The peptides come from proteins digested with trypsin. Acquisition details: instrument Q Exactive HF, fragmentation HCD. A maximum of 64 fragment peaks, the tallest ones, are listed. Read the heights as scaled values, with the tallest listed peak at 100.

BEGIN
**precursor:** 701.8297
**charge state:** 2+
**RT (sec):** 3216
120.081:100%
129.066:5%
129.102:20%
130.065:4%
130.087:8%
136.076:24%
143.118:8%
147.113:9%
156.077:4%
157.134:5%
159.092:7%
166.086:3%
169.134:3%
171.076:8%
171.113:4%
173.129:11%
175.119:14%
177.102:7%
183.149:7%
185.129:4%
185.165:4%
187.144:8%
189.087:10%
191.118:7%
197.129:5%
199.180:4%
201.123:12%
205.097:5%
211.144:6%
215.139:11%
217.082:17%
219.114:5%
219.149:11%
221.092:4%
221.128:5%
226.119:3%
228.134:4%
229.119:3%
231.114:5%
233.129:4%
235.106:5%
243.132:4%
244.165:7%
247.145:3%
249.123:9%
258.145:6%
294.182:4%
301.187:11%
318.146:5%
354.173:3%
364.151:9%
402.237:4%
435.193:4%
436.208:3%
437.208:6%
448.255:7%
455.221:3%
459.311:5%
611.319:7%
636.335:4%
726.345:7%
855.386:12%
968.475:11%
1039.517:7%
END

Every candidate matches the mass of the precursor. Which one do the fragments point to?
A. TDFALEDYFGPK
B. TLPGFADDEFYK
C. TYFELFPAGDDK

TDFALEDYFGPK, listed as A. Series b and y, matched ions: 12 for A, 2 for B and 1 for C.

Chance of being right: 99%
Peak identities:
ion	m/z
imm. F	120.081
y1-H2O	129.102
y1-NH3	130.087
imm. Y	136.076
y1	147.113
int AL-CO	157.134
int FG-CO	177.102
int AL	185.129
a2	189.087
int FA-CO	191.118
int FG	205.097
int LE-CO	215.139
b2	217.082
int FA	219.114
int LE	243.132
y2	244.165
y3	301.187
b3	364.151
b4	435.193
y4	448.255
y5	611.319
y6	726.345
y7	855.386
y8	968.475
y9	1039.517